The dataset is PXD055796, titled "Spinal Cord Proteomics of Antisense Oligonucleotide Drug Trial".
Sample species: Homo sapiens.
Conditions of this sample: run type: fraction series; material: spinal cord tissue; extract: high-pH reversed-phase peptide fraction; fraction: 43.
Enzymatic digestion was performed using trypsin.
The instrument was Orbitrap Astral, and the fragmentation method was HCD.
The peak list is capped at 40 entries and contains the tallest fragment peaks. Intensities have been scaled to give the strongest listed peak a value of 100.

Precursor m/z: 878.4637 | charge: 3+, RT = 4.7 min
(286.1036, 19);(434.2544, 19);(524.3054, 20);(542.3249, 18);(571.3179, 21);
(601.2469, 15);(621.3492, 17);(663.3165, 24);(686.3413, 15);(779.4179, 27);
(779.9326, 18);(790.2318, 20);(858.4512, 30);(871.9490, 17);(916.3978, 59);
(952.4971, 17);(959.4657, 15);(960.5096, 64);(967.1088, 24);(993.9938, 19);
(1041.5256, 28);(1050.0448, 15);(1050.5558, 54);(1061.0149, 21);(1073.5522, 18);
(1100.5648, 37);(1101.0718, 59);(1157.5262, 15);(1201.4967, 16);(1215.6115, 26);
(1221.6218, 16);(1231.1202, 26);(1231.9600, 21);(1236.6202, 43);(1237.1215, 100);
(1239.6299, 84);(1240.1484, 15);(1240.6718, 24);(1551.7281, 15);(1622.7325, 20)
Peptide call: [TMTpro]-ETPPVVRPAGPGEAQEPEELAR
Confidence in the match: 90%
Next best: n/a
Modified residues: a TMTpro tag on the N-terminus
Elemental formula: C108[13C]7H186N30[15N]2O38
Monoisotopic mass: 2632.3781 Da
Error: -3.4 ppm
Intensity explained: 26%
Backbone bonds with an ion: 6 of 21
From protein: Cadherin EGF LAG seven-pass G-type receptor 2 (CELSR2, Q9HCU4)
Protein positions: 2211-2232
Protein's organism: Homo sapiens
Neutral mass: 2632.369 Da
Residues the ladder does not order: P3-R7, P8-G10, P11-E16, P17-E18, E19-R22
Ions assigned: b1 434.2544 | b7^2+ 542.3249 | y12^2+ 663.3165 | b16^2+ 960.5096 | y20-NH3^2+ 1041.5256 | y20^2+ 1050.0448 | b18^2+ 1073.5522 | y21^2+ 1100.5648 | y21^2+ isotope 1101.0718 | b21-NH3^2+ 1221.6218